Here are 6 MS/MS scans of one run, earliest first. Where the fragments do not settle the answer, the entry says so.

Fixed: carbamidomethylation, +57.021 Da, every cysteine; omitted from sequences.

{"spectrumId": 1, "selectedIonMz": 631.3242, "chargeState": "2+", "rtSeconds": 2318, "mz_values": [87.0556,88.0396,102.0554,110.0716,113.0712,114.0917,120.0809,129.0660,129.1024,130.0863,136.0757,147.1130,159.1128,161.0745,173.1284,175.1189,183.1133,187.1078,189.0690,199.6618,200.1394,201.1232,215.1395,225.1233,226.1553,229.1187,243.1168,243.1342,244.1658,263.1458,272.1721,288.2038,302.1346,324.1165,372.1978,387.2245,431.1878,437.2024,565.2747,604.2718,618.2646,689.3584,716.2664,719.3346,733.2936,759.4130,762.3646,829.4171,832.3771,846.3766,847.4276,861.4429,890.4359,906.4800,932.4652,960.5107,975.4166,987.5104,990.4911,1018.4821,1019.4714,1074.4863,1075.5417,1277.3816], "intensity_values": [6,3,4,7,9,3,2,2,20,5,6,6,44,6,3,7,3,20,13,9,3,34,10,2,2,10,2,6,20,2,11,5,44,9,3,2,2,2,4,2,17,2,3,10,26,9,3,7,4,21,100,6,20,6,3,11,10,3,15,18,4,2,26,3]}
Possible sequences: {"SVDIPINQEPK with a sodium ion in place of a proton (+21.982 Da); the site is not settled": "90%"}
Neutral mass: 1260.634 Da
Peak assignments: 847.4276 = y7 | 302.1346 = b3 | 159.1128 = a2 | 201.1232 = internal DI-CO | 1075.5417 = y9 | 187.1078 = b2 | 129.1024 = y1-H2O | 244.1658 = y2 | 1018.4821 = b9 | 990.4911 = a9 | 960.5107 = y8 | 229.1187 = internal DI | 829.4171 = y7-H2O | 87.0556 = N immonium | 147.1130 = y1 | 130.0863 = y1-NH3 | 88.0396 = D immonium | 226.1553 = y2-H2O | 604.2718 = internal PINQE(+21.98)

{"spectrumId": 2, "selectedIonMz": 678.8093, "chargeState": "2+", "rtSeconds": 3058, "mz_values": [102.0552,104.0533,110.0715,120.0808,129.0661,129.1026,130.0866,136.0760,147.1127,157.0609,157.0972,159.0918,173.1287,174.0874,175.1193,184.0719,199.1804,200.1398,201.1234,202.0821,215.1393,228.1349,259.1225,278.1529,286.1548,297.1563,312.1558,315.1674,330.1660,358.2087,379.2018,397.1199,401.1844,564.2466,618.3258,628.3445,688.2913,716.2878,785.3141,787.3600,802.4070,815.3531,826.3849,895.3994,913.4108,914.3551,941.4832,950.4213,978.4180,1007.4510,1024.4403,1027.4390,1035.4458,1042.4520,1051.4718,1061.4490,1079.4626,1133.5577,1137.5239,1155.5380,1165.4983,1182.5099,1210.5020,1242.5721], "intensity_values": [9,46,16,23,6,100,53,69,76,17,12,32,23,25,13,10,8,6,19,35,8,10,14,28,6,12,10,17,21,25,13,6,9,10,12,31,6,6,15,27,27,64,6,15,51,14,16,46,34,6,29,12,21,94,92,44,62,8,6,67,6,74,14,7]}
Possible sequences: no confident match
Neutral mass: 1355.604 Da

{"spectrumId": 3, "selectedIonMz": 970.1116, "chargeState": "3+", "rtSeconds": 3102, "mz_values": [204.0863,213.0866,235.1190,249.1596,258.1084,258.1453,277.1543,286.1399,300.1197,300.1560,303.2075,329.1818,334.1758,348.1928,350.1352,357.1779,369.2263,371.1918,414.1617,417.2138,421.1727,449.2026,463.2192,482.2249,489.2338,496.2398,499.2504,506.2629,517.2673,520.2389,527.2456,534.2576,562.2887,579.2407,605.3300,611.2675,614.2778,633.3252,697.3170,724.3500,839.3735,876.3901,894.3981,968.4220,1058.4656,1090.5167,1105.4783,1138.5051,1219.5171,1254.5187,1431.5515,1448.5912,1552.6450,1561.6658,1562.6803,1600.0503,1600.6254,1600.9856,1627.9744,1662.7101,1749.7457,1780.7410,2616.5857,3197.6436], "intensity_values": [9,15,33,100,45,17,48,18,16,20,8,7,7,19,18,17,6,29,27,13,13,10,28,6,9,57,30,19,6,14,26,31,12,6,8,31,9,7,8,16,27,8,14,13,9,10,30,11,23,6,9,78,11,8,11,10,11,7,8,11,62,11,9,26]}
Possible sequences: {"YLADAVPDSNLSTINN(+0.98)NHEDIDGYEK": "55%", "YLADAVPDSNLSTIN(+0.98)NNHEDIDGYEK": "35%"}
These differ only in where the modification sits.
Neutral mass: 2907.313 Da
Peak assignments (top candidate): 249.1596 = a2 | 1448.5912 = y12 | 1749.7457 = y15 | 496.2398 = y4 | 277.1543 = b2 | 258.1084 = internal ADA | 611.2675 = y5 | 534.2576 = b5 | 1105.4783 = y9 | 371.1918 = internal LADA | 463.2192 = b4 | 414.1617 = internal PDSN | 839.3735 = y7 | 527.2456 = internal PDSNL | 1219.5171 = y10 | 300.1560 = internal LAD | 506.2629 = a5 | 348.1928 = b3 | 286.1399 = internal DAV | 350.1352 = internal GYE | 258.1453 = y2-H2O | 357.1779 = internal ADAV | 724.3500 = y6 | 300.1197 = internal PDS | 213.0866 = internal PD | 968.4220 = y8 | 1662.7101 = y14 | 1562.6803 = y13 isotope | 1138.5051 = y20++ | 449.2026 = internal IDGY | 1431.5515 = y12-NH3 | 614.2778 = internal PDSNLS | 1561.6658 = y13 | 605.3300 = a6 | 329.1818 = internal TIN | 633.3252 = b6

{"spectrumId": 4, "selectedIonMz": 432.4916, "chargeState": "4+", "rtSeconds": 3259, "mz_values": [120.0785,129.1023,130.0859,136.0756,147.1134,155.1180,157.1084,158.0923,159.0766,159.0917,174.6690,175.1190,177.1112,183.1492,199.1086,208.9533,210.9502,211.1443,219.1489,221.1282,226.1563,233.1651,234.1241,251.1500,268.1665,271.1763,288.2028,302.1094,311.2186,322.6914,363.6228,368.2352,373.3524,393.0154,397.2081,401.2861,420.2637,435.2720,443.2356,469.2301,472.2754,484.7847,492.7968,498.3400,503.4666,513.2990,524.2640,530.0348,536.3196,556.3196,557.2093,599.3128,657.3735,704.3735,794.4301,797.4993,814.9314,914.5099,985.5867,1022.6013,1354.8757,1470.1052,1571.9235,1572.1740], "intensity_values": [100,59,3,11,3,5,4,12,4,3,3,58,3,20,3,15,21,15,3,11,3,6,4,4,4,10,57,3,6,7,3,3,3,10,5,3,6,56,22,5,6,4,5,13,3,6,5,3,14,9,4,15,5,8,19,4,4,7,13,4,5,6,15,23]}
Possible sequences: {"KAASWIHPLGETFIR as its M+1 isotope": "99%"}
Formula: C81H124N22O20
Bond coverage: 7 of 14
Neutral mass: 1725.937 Da (M+1 peak)
Peak assignments: 120.0785 = F immonium | 175.1190 = y1 | 288.2028 = y2 | 435.2720 = y3 | 183.1492 = internal PL-CO | 794.4301 = b7 | 211.1443 = internal PL | 536.3196 = y4 | 158.0923 = y1-NH3 | 271.1763 = b3 | 704.3735 = y6-H2O | 914.5099 = y8-H2O | 524.2640 = internal SWIH | 657.3735 = b6 | 397.2081 = internal PLGE | 268.1665 = internal PLG | 159.0766 = internal AS | 157.1084 = y1-H2O | 251.1500 = internal IH | 159.0917 = W immonium

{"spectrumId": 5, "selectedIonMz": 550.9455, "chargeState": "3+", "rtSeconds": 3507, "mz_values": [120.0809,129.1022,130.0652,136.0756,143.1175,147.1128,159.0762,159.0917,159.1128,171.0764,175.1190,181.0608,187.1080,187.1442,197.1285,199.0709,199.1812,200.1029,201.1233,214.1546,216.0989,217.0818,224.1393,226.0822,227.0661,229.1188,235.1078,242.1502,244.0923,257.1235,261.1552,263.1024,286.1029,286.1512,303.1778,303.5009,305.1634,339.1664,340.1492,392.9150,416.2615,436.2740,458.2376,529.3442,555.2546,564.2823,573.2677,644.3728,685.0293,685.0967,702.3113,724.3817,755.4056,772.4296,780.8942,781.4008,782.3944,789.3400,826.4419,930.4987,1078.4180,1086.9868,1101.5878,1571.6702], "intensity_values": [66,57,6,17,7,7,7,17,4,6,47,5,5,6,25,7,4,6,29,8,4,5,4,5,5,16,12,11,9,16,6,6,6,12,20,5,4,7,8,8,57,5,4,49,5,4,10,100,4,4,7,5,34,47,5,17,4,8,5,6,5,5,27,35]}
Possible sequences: {"QIDFSESAQDILQR as its M+1 isotope": "99%"}
Formula: C70H112N20O26
Bond coverage: 8 of 13
Neutral mass: 1649.815 Da (M+1 peak)
Peak assignments: 644.3728 = y5 | 120.0809 = F immonium | 416.2615 = y3 | 529.3442 = y4 | 772.4296 = y6 | 175.1190 = y1 | 755.4056 = y6-NH3 | 201.1233 = internal ID-CO | 303.1778 = y2 | 229.1188 = internal ID | 235.1078 = internal FS | 286.1512 = y2-NH3 | 242.1502 = b2 | 573.2677 = b5-H2O | 244.0923 = internal QD | 214.1546 = a2 | 340.1492 = b3-NH3 | 789.3400 = b7-H2O | 702.3113 = b6-H2O | 199.0709 = internal SE-H2O | 159.0762 = internal SA | 339.1664 = b3-H2O | 930.4987 = y8 | 200.1029 = internal AQ | 263.1024 = internal DF | 826.4419 = y7-NH3 | 217.0818 = internal SE | 216.0989 = internal QD-CO | 224.1393 = b2-H2O

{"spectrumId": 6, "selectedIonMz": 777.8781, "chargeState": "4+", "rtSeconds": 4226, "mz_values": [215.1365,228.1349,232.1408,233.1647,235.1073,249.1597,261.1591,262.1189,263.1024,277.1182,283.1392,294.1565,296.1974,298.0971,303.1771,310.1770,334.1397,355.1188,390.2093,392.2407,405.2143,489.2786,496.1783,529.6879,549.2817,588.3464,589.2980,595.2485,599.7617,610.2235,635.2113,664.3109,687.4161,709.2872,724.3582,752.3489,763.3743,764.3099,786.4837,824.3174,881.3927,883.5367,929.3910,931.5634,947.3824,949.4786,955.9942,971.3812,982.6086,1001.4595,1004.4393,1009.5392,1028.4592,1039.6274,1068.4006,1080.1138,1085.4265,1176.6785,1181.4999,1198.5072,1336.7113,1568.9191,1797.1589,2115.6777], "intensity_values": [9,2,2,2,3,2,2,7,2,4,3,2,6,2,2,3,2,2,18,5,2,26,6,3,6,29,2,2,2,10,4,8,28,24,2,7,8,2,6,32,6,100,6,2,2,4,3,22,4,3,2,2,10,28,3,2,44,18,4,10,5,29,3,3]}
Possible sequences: {"N(+0.98)NHENVDFNIFEGLQCHGVPVVVVSAGR": "55%", "NN(+0.98)HENVDFNIFEGLQCHGVPVVVVSAGR": "35%"}
These differ only in where the modification sits.
Neutral mass: 3107.483 Da
Peak assignments (top candidate): 883.5367 = y9 | 1085.4265 = b9 | 824.3174 = b7 | 588.3464 = y6 | 687.4161 = y7 | 1039.6274 = y11 | 489.2786 = y5 | 709.2872 = b6 | 971.3812 = b8 | 390.2093 = y4 | 1176.6785 = y12 | 1198.5072 = b10 | 610.2235 = b5 | 262.1189 = internal FN | 496.1783 = b4 | 296.1974 = internal VPV | 786.4837 = y8 | 1336.7113 = y13 | 982.6086 = y10 | 277.1182 = internal FE | 955.9942 = y18++ | 1068.4006 = b9-NH3 | 235.1073 = internal DF-CO | 263.1024 = internal DF | 232.1408 = y2 | 355.1188 = internal CHG | 599.7617 = b10++ | 261.1591 = internal IF | 233.1647 = internal IF-CO | 303.1771 = y3 | 334.1397 = internal FEG | 294.1565 = internal HGV | 228.1349 = internal NI | 298.0971 = internal CH

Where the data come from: Derived from Schistosoma mansoni. Conditions of this sample: material: esophageal fragment; time: adult, 45 days after mouse infection. Enzyme: trypsin.